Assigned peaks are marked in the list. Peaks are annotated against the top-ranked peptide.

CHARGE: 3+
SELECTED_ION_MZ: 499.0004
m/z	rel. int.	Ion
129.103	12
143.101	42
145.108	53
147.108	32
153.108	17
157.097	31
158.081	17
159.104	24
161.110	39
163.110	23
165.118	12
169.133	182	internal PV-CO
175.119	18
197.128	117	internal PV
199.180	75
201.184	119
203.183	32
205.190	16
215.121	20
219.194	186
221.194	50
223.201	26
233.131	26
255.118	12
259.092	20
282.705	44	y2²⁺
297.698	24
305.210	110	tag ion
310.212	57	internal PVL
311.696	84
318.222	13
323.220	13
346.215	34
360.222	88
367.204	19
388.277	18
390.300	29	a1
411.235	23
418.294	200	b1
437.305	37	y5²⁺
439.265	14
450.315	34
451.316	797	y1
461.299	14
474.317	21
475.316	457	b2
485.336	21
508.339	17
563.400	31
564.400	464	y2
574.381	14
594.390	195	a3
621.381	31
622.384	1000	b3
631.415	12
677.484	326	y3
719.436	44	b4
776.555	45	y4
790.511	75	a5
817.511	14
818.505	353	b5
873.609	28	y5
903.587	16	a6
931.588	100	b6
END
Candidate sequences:
1) [iTRAQ8plex]-IGFPVLIK[iTRAQ8plex] | 99%
Elemental formula: C59[13C]14H123N15[15N]2O15
Theoretical neutral mass: 1493.9795 Da
Matched intensity: 76%
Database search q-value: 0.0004
Protein match: Biotin carboxylase (PTTT1_LOCUS44121, A0A8J9SUM0)
Organism: Phaeodactylum tricornutum
Order not shown by the fragments: none

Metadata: Taxonomy: Phaeodactylum tricornutum. The sample: material: cells. Protein digestion was performed with trypsin. Note that the instrument was LTQ Orbitrap Velos.